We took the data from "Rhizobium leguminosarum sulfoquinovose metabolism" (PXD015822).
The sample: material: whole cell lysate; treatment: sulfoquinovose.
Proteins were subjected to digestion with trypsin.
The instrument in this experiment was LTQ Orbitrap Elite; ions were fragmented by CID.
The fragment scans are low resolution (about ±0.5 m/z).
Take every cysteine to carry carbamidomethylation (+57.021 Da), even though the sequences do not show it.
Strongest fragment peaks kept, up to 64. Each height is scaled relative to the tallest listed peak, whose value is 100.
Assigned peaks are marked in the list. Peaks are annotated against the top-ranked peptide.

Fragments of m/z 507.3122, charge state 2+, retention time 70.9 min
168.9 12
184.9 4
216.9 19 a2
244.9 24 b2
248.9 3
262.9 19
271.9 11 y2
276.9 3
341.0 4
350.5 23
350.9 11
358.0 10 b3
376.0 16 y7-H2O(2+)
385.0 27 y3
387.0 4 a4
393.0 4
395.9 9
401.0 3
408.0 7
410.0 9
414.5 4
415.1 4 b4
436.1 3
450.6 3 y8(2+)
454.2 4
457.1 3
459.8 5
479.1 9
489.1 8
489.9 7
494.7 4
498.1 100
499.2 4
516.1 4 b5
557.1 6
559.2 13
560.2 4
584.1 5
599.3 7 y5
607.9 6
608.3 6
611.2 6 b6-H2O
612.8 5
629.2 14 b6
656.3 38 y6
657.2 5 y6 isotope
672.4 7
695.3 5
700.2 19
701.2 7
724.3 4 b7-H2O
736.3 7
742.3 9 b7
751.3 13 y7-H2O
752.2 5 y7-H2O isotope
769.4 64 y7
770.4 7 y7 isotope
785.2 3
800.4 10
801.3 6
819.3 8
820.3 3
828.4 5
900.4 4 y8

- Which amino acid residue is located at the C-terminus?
  R, that is, arginine.

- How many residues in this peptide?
  9 amino acid residues.

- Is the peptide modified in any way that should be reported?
  Negative.

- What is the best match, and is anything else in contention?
  LMIGTIIPR
Confidence in the match: confident